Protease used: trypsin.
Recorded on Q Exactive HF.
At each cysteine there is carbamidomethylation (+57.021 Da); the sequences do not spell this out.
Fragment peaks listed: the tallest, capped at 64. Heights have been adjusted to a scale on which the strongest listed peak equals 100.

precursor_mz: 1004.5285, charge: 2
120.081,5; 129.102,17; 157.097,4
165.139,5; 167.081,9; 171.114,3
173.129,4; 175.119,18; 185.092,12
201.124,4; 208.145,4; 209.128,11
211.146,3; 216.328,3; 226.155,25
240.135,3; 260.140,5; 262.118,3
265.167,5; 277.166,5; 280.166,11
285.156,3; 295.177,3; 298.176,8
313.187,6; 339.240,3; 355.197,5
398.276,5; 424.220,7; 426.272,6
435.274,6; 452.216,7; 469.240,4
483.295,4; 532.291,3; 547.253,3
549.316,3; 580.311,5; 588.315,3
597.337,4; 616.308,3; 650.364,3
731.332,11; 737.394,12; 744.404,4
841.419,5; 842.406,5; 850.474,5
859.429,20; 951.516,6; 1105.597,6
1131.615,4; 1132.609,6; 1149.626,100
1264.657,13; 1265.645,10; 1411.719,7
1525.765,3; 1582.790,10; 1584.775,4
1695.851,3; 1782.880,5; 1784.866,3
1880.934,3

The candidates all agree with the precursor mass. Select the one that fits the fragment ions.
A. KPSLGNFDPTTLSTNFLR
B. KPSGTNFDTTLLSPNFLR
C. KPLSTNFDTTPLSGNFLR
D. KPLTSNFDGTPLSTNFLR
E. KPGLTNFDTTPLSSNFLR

Select A (KPSLGNFDPTTLSTNFLR).

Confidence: 0.99
Assignments: y1 +R (175.12); y3 +FL (435.27); y4 +N (549.32); y5 +T (650.36); y6 +S (737.39); y7 +L (850.47); y8 +T (951.52); y10 +PT (1149.63); y11 +D (1264.66); y12 +F (1411.72); y13 +N (1525.77); y14 +G (1582.79); y15 +L (1695.85); y16 +S (1782.88); b2 +KP (226.16); b3 +S (313.19); b4 +L (426.27); b5 +G (483.30); b6 +N (597.34); b7 +F (744.40); b8 +D (859.43); y4-17 (532.29); y10-18 (1131.62); y10-17 (1132.61); b2-18 (208.15); b2-17 (209.13); b3-18 (295.18); b6-17 (580.31); b8-18 (841.42); b8-17 (842.41); a4 (398.28); internal-PS-28 (157.10); internal-PS-18 (167.08); internal-LG (171.11); internal-SL-28 (173.13); internal-PS (185.09); internal-SL (201.12); internal-NF (262.12); internal-PSL-18 (280.17); internal-LGN (285.16); internal-PSL (298.18); internal-PSLG (355.20); internal-PSLGN (469.24); internal-PSLGNF (616.31); imm(F) (120.08)